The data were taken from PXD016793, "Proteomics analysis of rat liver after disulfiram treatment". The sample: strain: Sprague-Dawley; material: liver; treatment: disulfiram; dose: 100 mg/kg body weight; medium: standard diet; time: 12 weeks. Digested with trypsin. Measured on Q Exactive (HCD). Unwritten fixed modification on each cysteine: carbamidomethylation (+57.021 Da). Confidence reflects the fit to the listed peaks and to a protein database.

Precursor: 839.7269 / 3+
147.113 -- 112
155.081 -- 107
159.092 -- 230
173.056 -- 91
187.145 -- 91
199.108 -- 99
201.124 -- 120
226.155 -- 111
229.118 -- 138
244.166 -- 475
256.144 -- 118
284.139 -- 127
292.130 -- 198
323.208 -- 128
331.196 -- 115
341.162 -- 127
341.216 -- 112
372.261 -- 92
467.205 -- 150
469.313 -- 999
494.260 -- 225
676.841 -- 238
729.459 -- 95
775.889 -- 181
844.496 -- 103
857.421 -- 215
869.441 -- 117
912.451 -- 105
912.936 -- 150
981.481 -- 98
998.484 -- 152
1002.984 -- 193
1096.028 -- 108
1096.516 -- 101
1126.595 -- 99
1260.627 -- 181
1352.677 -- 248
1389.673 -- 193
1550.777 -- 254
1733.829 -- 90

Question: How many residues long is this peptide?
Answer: It has 21 residues.

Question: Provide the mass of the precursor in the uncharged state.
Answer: Neutral mass = 3 × (m/z − 1.00728) = 2516.159 Da.

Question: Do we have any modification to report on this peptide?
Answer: The answer is no.

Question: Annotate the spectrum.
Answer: 147.113 y1; 155.081 int(GP); 159.092 immonium W; 173.056 b2; 199.108 int(PT); 201.124 int(ID-CO); 226.155 y2-H2O; 229.118 int(ID); 244.166 y2; 256.144 int(PW-CO); 284.139 int(PW); 292.130 int(YQ); 331.196 y3; 341.162 int(GPW); 494.260 y4; 676.841 y11^2+; 775.889 y13^2+; 857.421 y14^2+; 869.441 y7; 912.451 y15-H2O^2+; 912.936 y15-NH3^2+; 998.484 y8; 1002.984 y16^2+; 1096.028 y17^2+; 1352.677 y11; 1550.777 y13

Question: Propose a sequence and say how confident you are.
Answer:
1. GDGPWYQYPTPEKEFIDYSPK 0.99

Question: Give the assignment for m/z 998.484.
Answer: The peak at m/z 998.484 is y8: the last 8 residues (EFIDYSPK), charge 1+.

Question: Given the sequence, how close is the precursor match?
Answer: Calculated m/z: 839.7251; error: +2.1 ppm.

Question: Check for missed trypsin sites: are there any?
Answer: Missed cleavages: 1; C-terminal to K13.

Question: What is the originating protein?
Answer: NADH dehydrogenase [ubiquinone] 1 beta subcomplex subunit 5, mitochondrial (Ndufb5, D4A565), residues 206 to 226.